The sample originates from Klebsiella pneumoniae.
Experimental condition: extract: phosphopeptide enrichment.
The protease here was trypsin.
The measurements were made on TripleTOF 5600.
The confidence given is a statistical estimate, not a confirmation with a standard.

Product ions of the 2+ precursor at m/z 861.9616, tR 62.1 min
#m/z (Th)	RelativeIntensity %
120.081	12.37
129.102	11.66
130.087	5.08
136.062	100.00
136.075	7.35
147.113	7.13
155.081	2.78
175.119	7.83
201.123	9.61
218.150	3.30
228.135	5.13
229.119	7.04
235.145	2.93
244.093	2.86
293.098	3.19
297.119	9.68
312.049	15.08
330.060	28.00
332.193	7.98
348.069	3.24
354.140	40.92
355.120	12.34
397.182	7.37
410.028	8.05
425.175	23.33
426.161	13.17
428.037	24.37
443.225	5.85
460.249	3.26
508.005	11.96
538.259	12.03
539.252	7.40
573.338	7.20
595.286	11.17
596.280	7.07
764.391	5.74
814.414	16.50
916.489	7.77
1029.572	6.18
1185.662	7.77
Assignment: (-17.03)-QANGALGVLSQQLQNAK - 99%
Calculated monoisotopic mass: 1721.9060 Da; Mass error: +1.5 ppm; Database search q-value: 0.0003; Precursor neutral mass: 1721.909 Da
What each peak is: 354.14 b4, 425.18 b5, 538.26 b6, 129.10 y1-H2O, 595.29 b7, 297.12 b3, 201.12 y2-NH3, 332.19 y3, 916.49 y8, 1185.66 y11, 397.18 a5, 573.34 y5, 147.11 y1, 1029.57 y9, 443.23 y4-NH3, 130.09 y1-NH3, 218.15 y2, 460.25 y4, 155.08 a2